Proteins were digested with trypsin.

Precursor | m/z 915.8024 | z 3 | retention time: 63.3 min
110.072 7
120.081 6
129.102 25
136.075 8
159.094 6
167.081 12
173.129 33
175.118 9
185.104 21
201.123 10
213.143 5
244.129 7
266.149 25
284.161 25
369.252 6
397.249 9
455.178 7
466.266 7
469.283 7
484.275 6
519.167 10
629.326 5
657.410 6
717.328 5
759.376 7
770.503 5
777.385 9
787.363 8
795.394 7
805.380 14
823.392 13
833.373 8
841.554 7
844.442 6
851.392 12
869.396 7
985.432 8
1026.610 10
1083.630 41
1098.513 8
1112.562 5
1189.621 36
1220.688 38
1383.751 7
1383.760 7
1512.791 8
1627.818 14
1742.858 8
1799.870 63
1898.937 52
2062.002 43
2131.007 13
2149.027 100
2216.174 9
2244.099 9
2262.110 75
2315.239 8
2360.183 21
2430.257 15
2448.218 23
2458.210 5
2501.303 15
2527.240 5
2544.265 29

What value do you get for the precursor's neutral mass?
(m/z − 1.00728) × 3 = 2744.385 Da.

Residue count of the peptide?
Residues: 25.

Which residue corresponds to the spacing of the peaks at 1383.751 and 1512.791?
It works out to 129.040, which fits glutamate (E) (residue mass 129.043).

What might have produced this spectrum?
SIPSVLSYVGDDEYHGGQALQQLIR
Est. probability: 98%
Alternative assignments: none

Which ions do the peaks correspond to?
175.12	y1
657.41	y5
1026.61	y9
1083.63	y10
1220.69	y11
1383.75	y12
1512.79	y13
1627.82	y14
1742.86	y15
1799.87	y16
1898.94	y17
2062.00	y18
2149.03	y19
2262.11	y20
2448.22	y22
201.12	b2
484.28	b5
2458.21	b23
2131.01	y19-H2O
2244.10	y20-H2O
2527.24	y23-H2O
466.27	b5-H2O
851.39	b16-H2O^2
173.13	a2
266.15	int PSV-H2O
284.16	int PSV
110.07	imm(H)
136.08	imm(Y)

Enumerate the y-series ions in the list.
y1, y5, y9, y10, y11, y12, y13, y14, y15, y16, y17, y18, y19, y20 and y22.